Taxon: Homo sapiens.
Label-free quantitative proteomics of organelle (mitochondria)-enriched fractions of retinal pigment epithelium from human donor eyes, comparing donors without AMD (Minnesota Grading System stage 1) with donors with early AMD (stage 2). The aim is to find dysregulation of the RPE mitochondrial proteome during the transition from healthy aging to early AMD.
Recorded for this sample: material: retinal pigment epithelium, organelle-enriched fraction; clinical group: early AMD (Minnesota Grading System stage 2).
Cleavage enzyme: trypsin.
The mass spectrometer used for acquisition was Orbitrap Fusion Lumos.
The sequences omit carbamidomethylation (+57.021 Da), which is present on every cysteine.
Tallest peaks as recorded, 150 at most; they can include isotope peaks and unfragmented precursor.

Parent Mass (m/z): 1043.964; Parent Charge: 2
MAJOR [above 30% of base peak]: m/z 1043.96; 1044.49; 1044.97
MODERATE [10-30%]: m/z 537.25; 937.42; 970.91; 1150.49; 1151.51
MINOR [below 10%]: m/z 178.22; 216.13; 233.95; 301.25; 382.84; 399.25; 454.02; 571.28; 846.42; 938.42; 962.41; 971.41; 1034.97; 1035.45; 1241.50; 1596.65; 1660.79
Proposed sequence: HRQDWVDSGCPEESKEK
Probability: 0.90
Mods: only the fixed ones
Molecular formula: C86H131N27O32S
Calculated monoisotopic mass: 2085.9174 Da
Share of listed intensity explained: 50%
Cleavages seen: 5 of 16
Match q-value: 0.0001
Source protein: Plexin domain-containing protein 2 (PLXDC2, Q6UX71)
Species: Homo sapiens
Residues whose order the peaks leave open: H1-D4, W5-D7, S8-C10, P11-E13, S14-E16
Peaks accounted for:
y7	846.42
y10	1150.49
b4	537.25
b7	937.42
b10	1241.50
b13	1596.65
b16 2+	970.91
b16-NH3 2+	962.41
precursor-H2O 2+	1034.97
precursor-NH3 2+	1035.45
precursor 2+	1043.96
int SK	216.13
b7 13C	938.42
b16 2+ 13C	971.41
y10 13C	1151.51